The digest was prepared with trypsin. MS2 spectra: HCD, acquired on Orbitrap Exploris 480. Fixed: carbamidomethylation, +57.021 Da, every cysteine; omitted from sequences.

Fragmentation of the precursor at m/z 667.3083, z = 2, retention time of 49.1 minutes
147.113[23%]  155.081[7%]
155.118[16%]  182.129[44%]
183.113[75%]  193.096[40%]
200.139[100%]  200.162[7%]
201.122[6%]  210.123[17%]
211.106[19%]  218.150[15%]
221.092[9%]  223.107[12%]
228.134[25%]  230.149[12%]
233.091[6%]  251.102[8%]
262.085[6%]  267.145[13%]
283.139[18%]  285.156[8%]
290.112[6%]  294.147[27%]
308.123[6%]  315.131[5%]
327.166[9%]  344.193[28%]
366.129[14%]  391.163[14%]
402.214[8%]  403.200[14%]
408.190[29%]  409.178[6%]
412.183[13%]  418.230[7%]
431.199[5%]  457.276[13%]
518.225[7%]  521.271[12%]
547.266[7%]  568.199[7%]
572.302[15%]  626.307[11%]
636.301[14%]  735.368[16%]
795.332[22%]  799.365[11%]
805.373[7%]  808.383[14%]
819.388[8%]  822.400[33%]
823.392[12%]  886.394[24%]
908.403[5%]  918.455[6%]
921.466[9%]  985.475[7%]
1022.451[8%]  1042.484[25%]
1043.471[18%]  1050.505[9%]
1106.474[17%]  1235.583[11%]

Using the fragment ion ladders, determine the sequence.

The precursor, m/z 667.3083 with charge state 2+, has neutral mass 1332.602 Da.

From a start of water plus a proton (19.018), the y ions read from the C-terminal end:
y1 147.113: +128.095 = K
y2 294.147: +147.034 = M(+15.99)
y3 408.190: +114.043 = N
y4 521.271: +113.081 = L/I
y5 636.301: +115.030 = D
y6 799.365: +163.064 = Y
y7 886.394: +87.029 = S
y9 1106.474: +220.080 = tentatively G + Y, order unknown
Whole peptide (MH+) minus the last y ion: 227.14 = tentatively A + R, or L/I + N, or Q + V, order unknown

b series (read from the N-terminus; start 1.007, a proton):
b2 228.134: +227.127 = tentatively A + R, or L/I + N, or Q + V, order unknown
b3 285.156: +57.022 = G

Across the two ladders, b 285.156 to the complement of y 886.394: 163.07 = Y

These singly charged ions give only part of the sequence: [gap 227.127]GYSYDLNM(ox)K. L stands for leucine or isoleucine, which have the same mass.

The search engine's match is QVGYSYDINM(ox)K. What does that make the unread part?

The gap of 227.127 is QV, calculated 227.127.
The peptide's calculated mass is 1332.602 Da.

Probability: 99%
Fragment ions: 147.113 (y1), 200.139 (a2), 210.123 (b2-H2O), 211.106 (b2-NH3), 228.134 (b2), 230.149 (y2-CH4SO), 267.145 (b3-H2O), 285.156 (b3), 290.112 (internal GYS-H2O), 294.147 (y2), 308.123 (internal GYS), 344.193 (y3-CH4SO), 366.129 (internal SYD), 391.163 (y3-NH3), 408.190 (y3), 457.276 (y4-CH4SO), 518.225 (b5-NH3), 521.271 (y4), 572.302 (y5-CH4SO), 636.301 (y5), 735.368 (y6-CH4SO), 795.332 (b7-H2O), 799.365 (y6), 822.400 (y7-CH4SO), 886.394 (y7), 1022.451 (b9-H2O), 1042.484 (y9-CH4SO), 1106.474 (y9)